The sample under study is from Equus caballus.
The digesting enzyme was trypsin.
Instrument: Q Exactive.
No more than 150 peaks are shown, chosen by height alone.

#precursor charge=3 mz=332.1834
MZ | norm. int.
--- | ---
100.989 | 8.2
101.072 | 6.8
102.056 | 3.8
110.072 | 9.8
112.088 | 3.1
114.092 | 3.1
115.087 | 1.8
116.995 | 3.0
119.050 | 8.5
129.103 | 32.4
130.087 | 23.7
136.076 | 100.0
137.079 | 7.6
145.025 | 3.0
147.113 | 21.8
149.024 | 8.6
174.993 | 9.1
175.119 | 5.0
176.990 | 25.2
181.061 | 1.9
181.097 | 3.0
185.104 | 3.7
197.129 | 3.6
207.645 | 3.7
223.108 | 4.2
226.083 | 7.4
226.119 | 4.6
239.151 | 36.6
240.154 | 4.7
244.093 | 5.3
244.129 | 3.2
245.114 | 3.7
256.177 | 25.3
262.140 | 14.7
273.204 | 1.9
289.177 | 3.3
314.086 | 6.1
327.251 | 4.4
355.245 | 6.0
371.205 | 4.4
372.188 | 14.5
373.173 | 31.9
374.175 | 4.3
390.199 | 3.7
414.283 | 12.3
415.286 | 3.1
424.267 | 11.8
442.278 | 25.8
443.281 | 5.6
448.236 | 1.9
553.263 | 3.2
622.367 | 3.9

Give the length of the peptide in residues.
8 residues in total.

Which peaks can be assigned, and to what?
immonium Q (101.072), immonium R-NH3 (112.088), y(1)-H2O (129.103), y(1)-NH3 (130.087), immonium Y (136.076), immonium Y isotope (137.079), y(1) (147.113), b(2)-NH3 (239.151), b(2)-NH3 isotope (240.154), internal QD (244.093), y(2)-H2O (244.129), y(2)-NH3 (245.114), b(2) (256.177), y(2) (262.140), a(3) (327.251), b(3) (355.245), y(3)-H2O (372.188), y(3)-NH3 (373.173), y(3)-NH3 isotope (374.175), y(3) (390.199), a(4) (414.283), a(4) isotope (415.286), b(4)-H2O (424.267), b(4) (442.278), b(4) isotope (443.281), y(7)++ (448.236), y(4) (553.263)

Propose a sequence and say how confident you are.
VRVSYQDK, probability 99%

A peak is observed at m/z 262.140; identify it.
The ion y(2) gives the peak at m/z 262.140; it corresponds to the last 2 residues (DK), charge 1+.